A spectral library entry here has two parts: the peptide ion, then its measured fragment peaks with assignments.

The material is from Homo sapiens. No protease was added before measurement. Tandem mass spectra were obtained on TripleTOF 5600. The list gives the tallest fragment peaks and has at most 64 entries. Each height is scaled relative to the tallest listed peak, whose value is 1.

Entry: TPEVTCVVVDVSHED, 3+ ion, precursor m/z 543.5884
110.0720 (0.39) <immonium H>
120.0820 (0.14)
197.1030 (0.10) <internal SH-CO>
199.1090 (0.13) <b2>
207.0890 (0.08) <internal SH-H2O>
208.0710 (0.09)
225.0990 (0.33) <internal SH>
227.0980 (0.26)
245.0770 (0.08) <y2-H2O>
267.1100 (0.15) <internal HE>
279.1660 (0.13)
319.1120 (0.11)
326.1690 (0.30) <internal PEV>
328.1360 (0.11)
328.1510 (0.28) <b3>
354.1430 (0.12) <internal SHE>
364.1190 (0.09)
400.1520 (0.22) <y3>
409.2130 (0.07) <b4-H2O>
427.2280 (0.19) <b4>
429.1930 (0.07)
469.1600 (0.09) <y4-H2O>
487.1710 (0.19) <y4>
487.1940 (0.28)
586.2280 (0.16)
586.2490 (0.30) <y5>
586.2670 (0.08)
613.2540 (0.14) <b6-H2O>
614.2700 (0.08)
631.2720 (0.22) <b6>
631.2910 (0.15)
667.3020 (0.10)
697.3540 (0.08)
701.2400 (0.07)
701.2750 (1.00) <y6>
702.2980 (0.15)
703.3720 (0.08)
708.3730 (0.08)
712.3330 (0.08) <b7-H2O>
730.3240 (0.18)
730.3480 (0.30) <b7>
730.3630 (0.26)
781.4210 (0.09)
791.3980 (0.13)
791.4250 (0.07)
799.2650 (0.15)
800.3280 (0.10)
800.3450 (0.25) <y7>
801.3680 (0.11)
809.3630 (0.11)
809.3810 (0.08)
811.4000 (0.09) <b8-H2O>
829.3940 (0.13)
829.4070 (0.09) <b8>
829.4180 (0.29)
830.4480 (0.10)
928.4700 (0.11) <b9>
956.4690 (0.14)
956.5270 (0.08)
1055.5470 (0.07)
1086.5330 (0.11)
1137.4990 (0.09)
1373.6700 (0.10)
1629.8030 (0.10)
ID confidence: 99%

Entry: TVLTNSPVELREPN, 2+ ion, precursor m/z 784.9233
197.1230 (0.19)
219.0920 (0.10)
259.1330 (0.10)
270.1190 (0.27)
286.1330 (0.09)
315.1700 (0.10)
328.1020 (0.09)
341.1530 (0.16) <y3-H2O>
345.2410 (0.29)
385.1920 (0.10)
397.1490 (0.17)
399.2270 (0.20)
401.2310 (0.40)
425.2780 (0.11)
431.1900 (0.14)
455.2610 (0.11)
459.2120 (0.16)
472.2420 (0.10)
492.2000 (0.10)
515.2540 (0.30) <y4>
526.2760 (0.11)
551.2800 (0.11)
569.2420 (0.11)
595.3970 (0.08)
599.3160 (0.08) <b6-NH3>
600.2740 (0.08)
605.2580 (0.11)
611.3150 (0.18) <y5-NH3>
627.3990 (0.17)
628.3370 (0.29) <y5>
651.3380 (0.11)
676.3380 (0.12) <y12-NH3^2>
717.3300 (0.15)
727.3240 (0.12)
733.3980 (0.09)
739.3920 (0.09) <y6-H2O>
740.3500 (0.09) <y6-NH3>
757.3810 (0.39) <y6>
767.3920 (0.18)
811.3780 (0.12)
816.3850 (0.12)
839.4050 (0.12) <y7-NH3>
857.4070 (0.09)
879.3870 (0.09)
935.5090 (0.18) <y8-H2O>
953.5130 (1.00) <y8>
985.4400 (0.09)
1023.5110 (0.09) <y9-NH3>
1040.5590 (0.60) <y9>
1041.4370 (0.10)
1042.5090 (0.10)
1137.5770 (0.16) <y10-NH3>
1154.5980 (0.56) <y10>
1210.7640 (0.10)
1236.6860 (0.11)
1238.5920 (0.27) <y11-NH3>
1255.6281 (0.64) <y11>
1265.6260 (0.10)
1311.7460 (0.10)
1333.6910 (0.10)
1351.6840 (0.17) <y12-NH3>
1368.7540 (0.17) <y12>
2136.8521 (0.12)
2796.5049 (0.09)
ID confidence: 99%

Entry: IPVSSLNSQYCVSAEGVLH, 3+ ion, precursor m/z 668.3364
110.0750 (0.34)
136.0770 (0.70) <immonium Y>
156.0810 (0.45) <y1>
159.0850 (0.30)
197.1450 (0.31)
216.1300 (0.55)
230.0730 (0.32)
240.1250 (0.28)
269.1570 (0.42) <y2>
281.0830 (0.31)
296.1960 (0.34)
307.1480 (0.25)
319.1230 (0.29)
354.1720 (0.27)
397.2540 (0.22) <b4>
399.2170 (0.37)
416.1490 (0.22)
425.2420 (0.28) <y4>
434.1750 (0.29)
452.1980 (0.29)
466.2270 (0.23)
477.1620 (0.30)
484.2710 (0.30) <b5>
493.2100 (0.23) <internal NSQY>
507.2470 (0.23)
516.1950 (0.23)
545.2790 (0.23)
548.2640 (0.23)
554.2900 (0.38) <y5>
577.2070 (0.23)
596.3660 (0.31)
617.3140 (0.38)
621.3010 (0.23)
625.3270 (0.47) <y6>
629.3220 (0.52)
634.3570 (0.42)
650.3050 (0.32)
694.3710 (0.24) <b7-NH3>
702.3380 (0.24)
707.2840 (0.24)
711.3660 (0.71)
730.4260 (0.24)
733.3840 (0.24)
747.4290 (0.40)
793.4070 (0.23) <y8-H2O>
797.4340 (0.38)
811.4490 (0.73) <y8>
818.4590 (0.59)
919.5060 (1.00)
926.5090 (0.33) <b9>
930.4630 (0.25)
933.4380 (0.25)
1014.5470 (0.26)
1035.3450 (0.43)
1045.5670 (0.29)
1077.5090 (0.43) <y10>
1090.5190 (0.26)
1106.5959 (0.26)
1192.5710 (0.62) <b11>
1334.7880 (0.94)
1367.5990 (0.27)
1722.8480 (0.24)
2001.1910 (0.26)
3726.6780 (0.26)
ID confidence: 99%

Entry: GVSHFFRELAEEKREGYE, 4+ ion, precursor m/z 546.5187
102.0540 (0.18) <immonium E>
110.0700 (0.52) <immonium H>
129.0990 (0.73) <a2>
136.0770 (0.38) <immonium Y>
148.0540 (0.24)
148.0620 (0.21) <y1>
197.1010 (0.24)
225.0880 (0.39)
225.1000 (0.76)
239.1510 (0.32)
257.2160 (0.29)
259.0950 (0.21)
267.1480 (0.16)
372.1630 (0.35) <internal SHF>
372.1730 (0.17)
455.7260 (0.18) <y7^2>
507.4880 (0.19) <y16^4>
542.0110 (0.19) <p-H2O^4>
647.3080 (0.25) <y15^3>
647.3350 (0.23)
653.2840 (0.33) <y5>
653.3000 (0.20)
676.3150 (1.00)
676.3350 (0.81) <y16^3>
735.3850 (0.22)
781.3560 (0.42)
781.3870 (0.19) <y6>
814.4160 (0.40) <b7-NH3>
814.4360 (0.24)
828.3950 (0.16) <y13^2>
828.4150 (0.28)
837.4090 (0.16)
853.3770 (0.16)
893.4020 (0.16) <y7-NH3>
901.4530 (0.20)
901.9510 (0.32) <y14^2>
910.4350 (0.27) <y7>
917.4690 (0.27)
926.4380 (0.32)
942.5030 (0.24)
1110.4910 (0.16) <y9>
1144.5740 (0.20) <b10>
1273.6071 (0.30)
1273.6320 (0.34) <b11>
1385.7330 (0.22)
1491.6920 (0.17) <y12-NH3>
1627.8010 (0.40)
1627.8860 (0.18)
1655.8040 (0.31) <y13>
1749.8560 (0.18)
1764.8590 (0.31)
1784.8940 (0.34) <y14-H2O>
1784.9449 (0.18)
1802.8400 (0.46)
1802.8571 (0.60) <y14>
1816.0129 (0.35)
1817.0699 (0.27)
1878.9091 (0.27)
1939.8900 (0.18) <y15>
2007.0140 (0.28)
2007.9871 (0.35) <a17>
2035.9550 (0.25) <b17>
2145.0930 (0.41)
2182.0049 (0.61)
ID confidence: 99%

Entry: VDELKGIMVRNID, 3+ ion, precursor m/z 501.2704
120.0810 (0.20)
129.1010 (0.53)
183.1500 (0.16)
195.0870 (0.27)
197.1120 (0.13)
215.1010 (0.22) <b2>
217.0820 (0.13)
219.1340 (0.16)
225.1220 (0.14)
263.1440 (0.27)
311.1520 (0.17)
319.1040 (0.23)
401.2520 (0.14)
423.2070 (0.26)
430.2560 (0.14) <internal KGIM>
448.2140 (0.15)
451.2190 (0.15)
483.2760 (0.18)
486.2560 (0.18) <internal DELK>
499.2880 (0.19)
506.2600 (0.18)
523.2990 (0.25) <y9^2>
543.2790 (0.15)
556.2680 (0.16)
581.2730 (0.20)
584.3650 (0.15)
591.6270 (0.16)
616.3300 (0.37) <y5>
628.3690 (0.19) <b11^2>
656.9250 (0.28)
664.3110 (0.19)
675.3370 (0.23)
684.2760 (0.17)
692.4120 (0.19)
701.8790 (0.48) <y12^2>
732.3590 (0.20)
747.3840 (0.36) <y6>
756.4470 (0.23)
780.4250 (0.16)
786.4360 (0.13)
802.4570 (0.17)
821.4420 (0.15)
830.5240 (0.13)
831.4490 (0.13)
885.4280 (0.23)
886.4600 (0.17) <b8>
892.4430 (0.14)
917.4910 (1.00) <y8>
943.9650 (0.28)
982.4810 (0.21)
1068.5540 (0.32)
1199.7380 (0.19)
1269.6890 (0.30) <y11-H2O>
1287.7100 (0.38) <y11>
1499.7670 (0.16)
1515.8450 (0.25)
1544.7260 (0.23)
1612.7190 (0.25)
1739.8970 (0.17)
1771.8630 (0.22)
1788.8800 (0.25)
1789.8831 (0.63)
1885.9120 (0.67)
2145.1321 (0.14)
ID confidence: 90%

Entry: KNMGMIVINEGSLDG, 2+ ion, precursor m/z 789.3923
136.0750 (0.30)
219.1420 (0.23)
226.1140 (0.38) <b2-NH3>
257.1800 (0.23)
319.1130 (0.28)
373.1740 (0.34) <y4-H2O>
388.1420 (0.49) <internal NEGS>
397.1290 (0.21)
401.2050 (0.25)
415.2010 (0.25)
431.2120 (0.21) <b4>
438.2040 (0.21)
457.2190 (0.25)
465.2270 (0.21)
469.2070 (0.38)
471.1990 (0.21)
484.2460 (0.25)
488.1980 (0.21)
495.2300 (0.21)
545.2400 (0.28)
547.2530 (0.30)
557.2430 (0.22)
562.2440 (0.57) <b5>
562.3240 (0.22)
597.3330 (0.31)
598.2430 (0.27)
601.2360 (0.22)
605.2110 (0.22)
629.3040 (0.19) <b12-NH3^2>
645.2650 (0.23)
647.3360 (0.27) <a6>
658.3430 (0.24)
673.3080 (0.27)
675.3270 (0.74) <b6>
691.2940 (0.23) <y7>
712.2980 (0.23)
746.4050 (0.33) <a7>
767.2820 (0.20)
771.3810 (0.24)
774.4030 (1.00) <b7>
784.3410 (0.29)
804.3690 (0.31) <y8>
818.4130 (0.19)
821.4590 (0.34)
844.4590 (0.19)
851.3870 (0.19)
887.4820 (0.69) <b8>
944.5140 (0.30)
955.5120 (0.23)
999.4420 (0.41)
1001.5210 (0.31) <b9>
1061.4940 (0.21)
1103.5060 (0.26)
1132.5610 (0.21)
1140.5710 (0.20)
1157.5200 (0.26)
1256.5790 (0.50) <b12-H2O>
1274.6440 (0.90) <b12>
1301.6230 (0.20)
1443.6390 (0.29)
1748.7600 (0.19)
1952.5940 (0.20)
2005.9200 (0.35)
2024.8370 (0.21)
ID confidence: 99%